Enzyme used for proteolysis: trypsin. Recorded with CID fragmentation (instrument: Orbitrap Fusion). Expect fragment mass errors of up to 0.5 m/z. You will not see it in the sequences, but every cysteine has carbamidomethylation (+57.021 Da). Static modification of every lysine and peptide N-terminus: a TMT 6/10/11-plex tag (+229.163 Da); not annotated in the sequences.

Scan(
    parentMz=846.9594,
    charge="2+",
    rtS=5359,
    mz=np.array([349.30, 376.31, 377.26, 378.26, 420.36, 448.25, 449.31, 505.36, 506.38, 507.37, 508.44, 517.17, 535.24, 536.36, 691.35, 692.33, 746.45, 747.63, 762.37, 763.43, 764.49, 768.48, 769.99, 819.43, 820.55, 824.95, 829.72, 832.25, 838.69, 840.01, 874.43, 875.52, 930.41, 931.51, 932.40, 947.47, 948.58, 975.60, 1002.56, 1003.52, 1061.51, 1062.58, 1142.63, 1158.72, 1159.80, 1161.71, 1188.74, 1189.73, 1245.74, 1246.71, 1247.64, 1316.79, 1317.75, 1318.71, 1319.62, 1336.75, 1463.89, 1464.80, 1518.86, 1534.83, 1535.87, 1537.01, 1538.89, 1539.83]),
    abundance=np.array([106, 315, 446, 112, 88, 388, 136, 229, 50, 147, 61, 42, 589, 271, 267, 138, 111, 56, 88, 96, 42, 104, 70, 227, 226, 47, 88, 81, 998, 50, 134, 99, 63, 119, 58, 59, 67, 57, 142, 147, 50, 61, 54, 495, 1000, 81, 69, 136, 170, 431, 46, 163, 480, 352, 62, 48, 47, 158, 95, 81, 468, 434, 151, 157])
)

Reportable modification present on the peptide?
Negative.

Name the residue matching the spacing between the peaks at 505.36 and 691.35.
The step is 185.99; tryptophan (W) has residue mass 186.08 and matches it.

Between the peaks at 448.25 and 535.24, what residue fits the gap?
Subtraction gives 86.99, which matches the residue mass of serine (S) (87.03).

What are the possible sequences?
FASPNQGAWEK
How sure: 0.99

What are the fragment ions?
y1 at 376.31, y2 at 505.36, y3 at 691.35, y4 at 762.37, y5 at 819.43, y6 at 947.47, y7 at 1061.51, y8 at 1158.72, y9 at 1245.74, y10 at 1316.79, b1 at 377.26, b2 at 448.25, b3 at 535.24, b5 at 746.45, b6 at 874.43, b7 at 931.51, b8 at 1002.56, b9 at 1188.74, b10 at 1317.75, y6-NH3 at 930.41, b3-H2O at 517.17, a1 at 349.30, a2 at 420.36, a3 at 507.37, b1 iso1 at 378.26, b2 iso1 at 449.31, y2 iso1 at 506.38, b3 iso1 at 536.36, y3 iso1 at 692.33, b5 iso1 at 747.63, b7 iso1 at 932.40, b10 iso1 at 1318.71

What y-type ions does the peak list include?
y1, y2, y3, y4, y5, y6, y7, y8, y9 and y10.